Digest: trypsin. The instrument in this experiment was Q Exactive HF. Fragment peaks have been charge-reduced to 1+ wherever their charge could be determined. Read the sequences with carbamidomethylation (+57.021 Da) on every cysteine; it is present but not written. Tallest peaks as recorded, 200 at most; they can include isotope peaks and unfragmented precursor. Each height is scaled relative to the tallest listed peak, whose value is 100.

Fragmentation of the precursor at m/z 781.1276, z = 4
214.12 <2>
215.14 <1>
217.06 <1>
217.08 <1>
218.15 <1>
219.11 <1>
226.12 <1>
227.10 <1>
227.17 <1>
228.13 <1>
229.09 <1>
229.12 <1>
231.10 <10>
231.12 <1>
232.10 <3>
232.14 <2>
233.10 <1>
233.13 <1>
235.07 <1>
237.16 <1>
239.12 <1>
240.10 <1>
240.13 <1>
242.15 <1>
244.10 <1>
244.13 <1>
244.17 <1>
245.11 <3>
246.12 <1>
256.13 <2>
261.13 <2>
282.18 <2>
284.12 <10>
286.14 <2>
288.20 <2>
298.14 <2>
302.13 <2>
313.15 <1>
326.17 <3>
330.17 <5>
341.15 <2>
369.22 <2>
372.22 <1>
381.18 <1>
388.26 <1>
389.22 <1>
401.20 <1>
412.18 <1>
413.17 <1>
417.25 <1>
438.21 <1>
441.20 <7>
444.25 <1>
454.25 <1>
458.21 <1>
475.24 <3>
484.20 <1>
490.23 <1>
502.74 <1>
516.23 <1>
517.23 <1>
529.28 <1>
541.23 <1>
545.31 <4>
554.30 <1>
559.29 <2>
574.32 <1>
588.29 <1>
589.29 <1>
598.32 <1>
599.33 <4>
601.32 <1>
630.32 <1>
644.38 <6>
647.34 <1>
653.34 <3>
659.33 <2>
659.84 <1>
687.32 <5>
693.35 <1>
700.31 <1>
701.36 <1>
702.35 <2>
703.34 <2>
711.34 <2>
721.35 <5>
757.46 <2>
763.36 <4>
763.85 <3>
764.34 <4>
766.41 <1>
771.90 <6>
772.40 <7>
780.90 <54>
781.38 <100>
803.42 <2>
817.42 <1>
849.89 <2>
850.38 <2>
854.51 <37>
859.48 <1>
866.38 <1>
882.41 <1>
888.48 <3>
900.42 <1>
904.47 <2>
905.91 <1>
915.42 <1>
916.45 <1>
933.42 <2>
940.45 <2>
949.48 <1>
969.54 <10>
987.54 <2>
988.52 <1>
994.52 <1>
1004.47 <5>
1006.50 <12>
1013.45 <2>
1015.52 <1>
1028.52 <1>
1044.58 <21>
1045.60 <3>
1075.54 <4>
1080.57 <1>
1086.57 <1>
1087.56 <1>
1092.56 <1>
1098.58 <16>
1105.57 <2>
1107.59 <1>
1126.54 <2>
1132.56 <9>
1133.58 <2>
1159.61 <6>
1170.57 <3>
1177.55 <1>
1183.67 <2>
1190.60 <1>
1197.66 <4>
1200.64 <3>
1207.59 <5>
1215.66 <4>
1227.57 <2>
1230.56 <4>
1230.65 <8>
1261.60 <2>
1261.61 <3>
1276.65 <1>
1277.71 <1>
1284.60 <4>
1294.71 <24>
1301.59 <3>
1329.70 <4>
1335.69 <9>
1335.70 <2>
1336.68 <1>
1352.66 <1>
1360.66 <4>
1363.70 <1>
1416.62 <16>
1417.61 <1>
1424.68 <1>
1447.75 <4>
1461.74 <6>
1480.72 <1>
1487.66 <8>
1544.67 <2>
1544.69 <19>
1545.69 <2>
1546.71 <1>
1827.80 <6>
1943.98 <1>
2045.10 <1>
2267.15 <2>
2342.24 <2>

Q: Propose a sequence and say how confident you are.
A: IM[Oxidation]VHSHPDAPEADAGPGEPVEDPIVQELR (very strong)

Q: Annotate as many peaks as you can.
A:
288.20,y2
417.25,y3
545.31,y4
644.38,y5
757.46,y6
854.51,y7
969.54,y8
1098.58,y9
1197.66,y10
599.33,y10 2+
1294.71,y11
261.13,b2
721.35,b6
933.42,b8
1004.47,b9
502.74,b9 2+
1230.56,b11
1301.59,b12
1416.62,b13
1487.66,b14
1544.69,b15
849.89,b17 2+
1827.80,b18
1080.57,y9-H2O
703.34,b6-H2O
915.42,b8-H2O
693.35,a6
226.12,int AGP
227.10,int PE
228.13,int VQ
229.12,int VE
284.12,int PDA
298.14,int APE
326.17,int EPV
341.15,int DAGP
381.18,int PDAP
413.17,int DAPE
441.20,int PVED
484.20,int PEADA
541.23,int PEADAG
1545.69,b15 isotope
1546.71,b15 2nd isotope

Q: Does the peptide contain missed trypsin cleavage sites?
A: Zero.

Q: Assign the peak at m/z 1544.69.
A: The ion b15 accounts for m/z 1544.69: the first 15 residues (IMVHSHPDAPEADAG), charge 1+.

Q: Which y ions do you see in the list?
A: y2, y3, y4, y5, y6, y7, y8, y9, y10 and y11.